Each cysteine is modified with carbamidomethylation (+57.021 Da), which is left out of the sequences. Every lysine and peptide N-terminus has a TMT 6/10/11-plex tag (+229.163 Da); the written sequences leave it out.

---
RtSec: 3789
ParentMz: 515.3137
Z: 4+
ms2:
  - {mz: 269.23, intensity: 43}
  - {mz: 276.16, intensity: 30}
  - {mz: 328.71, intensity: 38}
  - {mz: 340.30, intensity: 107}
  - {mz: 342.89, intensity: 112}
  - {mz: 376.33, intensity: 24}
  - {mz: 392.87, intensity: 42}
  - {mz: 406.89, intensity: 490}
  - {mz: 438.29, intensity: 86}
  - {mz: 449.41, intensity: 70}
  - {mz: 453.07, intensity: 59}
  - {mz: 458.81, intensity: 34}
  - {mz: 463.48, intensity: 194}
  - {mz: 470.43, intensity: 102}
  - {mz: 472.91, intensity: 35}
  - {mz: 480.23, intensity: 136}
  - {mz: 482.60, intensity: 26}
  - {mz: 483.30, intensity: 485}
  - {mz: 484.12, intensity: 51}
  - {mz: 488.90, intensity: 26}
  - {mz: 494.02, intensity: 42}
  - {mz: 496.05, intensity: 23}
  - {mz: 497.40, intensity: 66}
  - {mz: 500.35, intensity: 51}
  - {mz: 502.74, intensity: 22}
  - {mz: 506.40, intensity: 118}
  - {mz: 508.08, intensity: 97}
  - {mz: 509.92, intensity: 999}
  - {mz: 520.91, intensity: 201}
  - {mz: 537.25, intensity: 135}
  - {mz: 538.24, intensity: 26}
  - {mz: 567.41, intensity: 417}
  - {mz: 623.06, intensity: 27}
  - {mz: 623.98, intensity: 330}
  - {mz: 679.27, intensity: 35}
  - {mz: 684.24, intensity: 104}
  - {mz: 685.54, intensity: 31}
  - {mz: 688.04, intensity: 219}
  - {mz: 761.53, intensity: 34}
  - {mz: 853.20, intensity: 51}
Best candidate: AHVFQIDPSTKK [secure, 99%]
Mods: only the fixed ones
Formula: C86[13C]12H159N20[15N]3O24
Calculated monoisotopic mass: 2057.2242 Da
Share of listed intensity explained: 67%
Neutral mass: 2057.226 Da
Fragment annotation: 269.23 b3++, 342.89 b4++, 376.33 y1+, 406.89 b5++, 438.29 b2+, 463.48 b6++, 508.08 y9+++, 509.92 y5++, 520.91 b7++, 537.25 b3+, 538.24 b3+ isotope, 567.41 y6++, 623.98 y7++, 684.24 b4+, 688.04 y8++, 761.53 y9++

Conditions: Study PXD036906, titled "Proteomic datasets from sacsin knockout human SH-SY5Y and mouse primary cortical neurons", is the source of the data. The sample comes from Mus musculus. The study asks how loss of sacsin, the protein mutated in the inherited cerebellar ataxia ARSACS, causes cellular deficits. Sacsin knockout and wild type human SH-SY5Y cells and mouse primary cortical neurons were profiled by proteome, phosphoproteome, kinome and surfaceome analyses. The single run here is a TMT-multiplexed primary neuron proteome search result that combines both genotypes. Peptides were produced with trypsin as the protease. Fragmentation type: CID. Fragment tolerance: 0.5 m/z.